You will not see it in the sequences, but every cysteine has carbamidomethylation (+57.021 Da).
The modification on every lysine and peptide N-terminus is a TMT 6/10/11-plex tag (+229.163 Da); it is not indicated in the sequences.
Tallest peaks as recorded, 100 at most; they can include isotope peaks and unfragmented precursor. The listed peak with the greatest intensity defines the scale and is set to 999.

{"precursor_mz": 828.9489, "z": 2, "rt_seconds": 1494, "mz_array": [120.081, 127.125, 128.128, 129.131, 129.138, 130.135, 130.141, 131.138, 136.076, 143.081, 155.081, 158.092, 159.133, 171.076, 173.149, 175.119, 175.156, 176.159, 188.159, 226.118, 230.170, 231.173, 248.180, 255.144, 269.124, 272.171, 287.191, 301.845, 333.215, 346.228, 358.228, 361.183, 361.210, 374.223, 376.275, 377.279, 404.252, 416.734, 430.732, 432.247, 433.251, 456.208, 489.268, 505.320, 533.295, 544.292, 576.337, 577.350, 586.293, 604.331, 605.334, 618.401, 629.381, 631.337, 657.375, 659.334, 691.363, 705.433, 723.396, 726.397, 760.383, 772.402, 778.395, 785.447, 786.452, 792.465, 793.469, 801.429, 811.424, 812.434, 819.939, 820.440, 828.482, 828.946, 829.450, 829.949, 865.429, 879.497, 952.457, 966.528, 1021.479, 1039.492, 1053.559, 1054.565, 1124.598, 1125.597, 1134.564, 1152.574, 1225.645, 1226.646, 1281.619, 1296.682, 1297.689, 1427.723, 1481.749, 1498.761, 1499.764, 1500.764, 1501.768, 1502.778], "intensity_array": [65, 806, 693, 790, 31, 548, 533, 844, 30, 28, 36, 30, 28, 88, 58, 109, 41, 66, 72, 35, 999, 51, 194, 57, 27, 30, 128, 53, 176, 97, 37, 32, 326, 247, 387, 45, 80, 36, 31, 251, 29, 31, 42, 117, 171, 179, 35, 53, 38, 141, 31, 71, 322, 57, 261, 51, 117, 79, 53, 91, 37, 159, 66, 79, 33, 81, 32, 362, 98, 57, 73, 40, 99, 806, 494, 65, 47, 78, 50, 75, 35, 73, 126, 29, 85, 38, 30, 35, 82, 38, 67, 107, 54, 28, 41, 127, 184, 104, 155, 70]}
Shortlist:
1) M(+15.99)ATAASSSSLEK - near certain, 99%
Molecular formula: C63[13C]8H123N15[15N]2O25S; Calculated monoisotopic mass: 1655.8806 Da; Protein: Actin (Q6U1K1); Residues: 228-239
Peaks accounted for:
reporter ion 127.13
reporter ion 128.13
reporter ion 129.13
reporter ion 129.14
reporter ion 130.14
reporter ion 130.14
reporter ion 131.14
tag ion 230.17
tag ion 13C 231.17
y1 376.28
y1 13C 377.28
y2 505.32
y3 618.40
b5 691.36
y4 705.43
b6-18 760.38
b6 778.40
y5 792.47
y5 13C 793.47
b7-64 801.43
parent-18^2 819.94
parent-18^2 13C 820.44
parent^2 828.95
parent^2 13C 829.45
parent^2 13C2 829.95
b7 865.43
y6 879.50
b8 952.46
y7 966.53
b9-18 1021.48
b9 1039.49
b10-18 1134.56
b10 1152.57
b11 1281.62

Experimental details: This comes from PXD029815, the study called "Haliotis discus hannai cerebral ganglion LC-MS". The biological source of the sample is Haliotis discus hannai. Digestion of the proteins employed trypsin. Instrument used: LTQ FT. Fragmentation used: HCD.